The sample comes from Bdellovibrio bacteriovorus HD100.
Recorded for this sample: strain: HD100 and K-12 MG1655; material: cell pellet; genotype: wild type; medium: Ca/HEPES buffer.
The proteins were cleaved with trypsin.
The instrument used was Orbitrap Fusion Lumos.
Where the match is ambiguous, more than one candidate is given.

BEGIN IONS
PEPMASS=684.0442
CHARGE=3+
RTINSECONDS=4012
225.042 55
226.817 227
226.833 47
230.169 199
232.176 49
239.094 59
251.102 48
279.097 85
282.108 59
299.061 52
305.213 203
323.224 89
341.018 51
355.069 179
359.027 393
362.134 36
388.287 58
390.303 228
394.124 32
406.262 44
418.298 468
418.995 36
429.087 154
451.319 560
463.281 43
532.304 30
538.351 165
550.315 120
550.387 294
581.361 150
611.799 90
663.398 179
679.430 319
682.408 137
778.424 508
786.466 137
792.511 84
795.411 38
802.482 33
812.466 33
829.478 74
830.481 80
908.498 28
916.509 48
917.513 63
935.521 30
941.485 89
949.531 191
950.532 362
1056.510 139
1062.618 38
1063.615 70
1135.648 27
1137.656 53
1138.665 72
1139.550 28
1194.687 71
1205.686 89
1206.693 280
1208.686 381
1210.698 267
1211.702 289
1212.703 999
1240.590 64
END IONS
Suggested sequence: [TMTpro]-TGSLDYDTTIEVK[TMTpro] (almost certain)
Modifications: a TMTpro tag on the N-terminus and a TMTpro tag on K13; Elemental formula: C78[13C]14H150N16[15N]4O31; Theoretical neutral mass: 2049.1127 Da; Error: -0.9 ppm; Backbone bonds with an ion: 11 of 12; From protein: Lipoprotein SmpA/OmlA domain-containing protein (Bd3069, Q6MIS9)
Annotated peaks:
  451.319 y1
  778.424 b5
  679.430 y3
  550.387 y2
  305.213 intact tag
  663.398 b4
  1056.510 b7
  550.315 b3
  941.485 b6
  792.511 y4
  1240.590 b9-H2O
  406.262 b1
  463.281 b2
  394.124 int(DYD)
  532.304 b3-H2O
  1139.550 b8-H2O